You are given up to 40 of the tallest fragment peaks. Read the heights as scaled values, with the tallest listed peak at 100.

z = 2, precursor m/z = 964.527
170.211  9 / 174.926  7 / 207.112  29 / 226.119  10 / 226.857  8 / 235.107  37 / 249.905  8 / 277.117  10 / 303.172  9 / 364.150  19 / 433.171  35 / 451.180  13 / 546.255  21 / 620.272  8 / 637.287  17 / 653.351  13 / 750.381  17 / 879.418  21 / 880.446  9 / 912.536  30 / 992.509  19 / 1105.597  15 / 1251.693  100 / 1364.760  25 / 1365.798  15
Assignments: y8 (912.536) | y12 (1251.693) | y13 (1364.760) | b2 (235.107) | b3 (364.150) | b4 (451.180) | b4-H2O (433.171) | b5-H2O (546.255) | a2 (207.112) | int(PGA) (226.119) | int(FE) (277.117) | int(PEALEL) (653.351)
First choice: SFESILPGANPEALELLK
Reliability: 0.90
Mods: none
Formula: C88H142N20O28
Intensity explained: 68%
Protein's organism: Saccharomyces cerevisiae

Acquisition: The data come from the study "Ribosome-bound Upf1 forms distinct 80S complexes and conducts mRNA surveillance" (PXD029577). This sample is of Saccharomyces cerevisiae origin. Experimental condition: method: Orbitrap Fusion Lumos, C-terminal FLAG tag dataset. Proteins were subjected to digestion with trypsin.